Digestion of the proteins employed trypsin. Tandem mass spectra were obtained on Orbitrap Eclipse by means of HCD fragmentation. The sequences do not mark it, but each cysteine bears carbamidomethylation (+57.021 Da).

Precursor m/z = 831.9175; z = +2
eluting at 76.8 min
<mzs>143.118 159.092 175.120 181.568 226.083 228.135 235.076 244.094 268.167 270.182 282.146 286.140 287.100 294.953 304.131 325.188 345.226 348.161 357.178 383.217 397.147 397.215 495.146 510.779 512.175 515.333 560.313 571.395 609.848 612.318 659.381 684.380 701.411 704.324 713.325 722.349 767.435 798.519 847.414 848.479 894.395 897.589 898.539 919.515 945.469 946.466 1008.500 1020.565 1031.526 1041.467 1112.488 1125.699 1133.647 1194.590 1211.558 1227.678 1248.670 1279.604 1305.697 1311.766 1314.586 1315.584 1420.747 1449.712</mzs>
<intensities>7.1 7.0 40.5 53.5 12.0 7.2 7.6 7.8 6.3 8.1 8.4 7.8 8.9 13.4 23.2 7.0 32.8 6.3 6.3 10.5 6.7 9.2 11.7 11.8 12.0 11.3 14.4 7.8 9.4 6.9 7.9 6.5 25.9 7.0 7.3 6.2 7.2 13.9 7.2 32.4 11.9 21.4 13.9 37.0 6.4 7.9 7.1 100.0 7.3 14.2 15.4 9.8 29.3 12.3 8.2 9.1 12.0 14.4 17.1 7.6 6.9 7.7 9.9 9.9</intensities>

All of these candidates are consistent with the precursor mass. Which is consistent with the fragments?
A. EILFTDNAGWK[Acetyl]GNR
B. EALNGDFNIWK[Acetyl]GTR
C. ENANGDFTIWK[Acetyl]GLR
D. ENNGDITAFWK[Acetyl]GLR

Which one? D, ENNGDITAFWK[Acetyl]GLR. Matched ions (b and y): 1 for A, 1 for B, 5 for C and 11 for D.

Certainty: 99%
Annotated peaks: 143.118 [imm. K(ac)]; 159.092 [imm. W]; 175.120 [y1]; 226.083 [b2-18]; 228.135 [int(K[Acetyl]G)]; 244.094 [b2]; 286.140 [int(GDI)]; 287.100 [int(NGD)]; 345.226 [y3]; 397.147 [b4-18]; 512.175 [b5-18]; 515.333 [y4]; 684.380 [y5-17]; 701.411 [y5]; 848.479 [y6]; 919.515 [y7]; 1020.565 [y8]; 1133.647 [y9]; 1248.670 [y10]; 1305.697 [y11]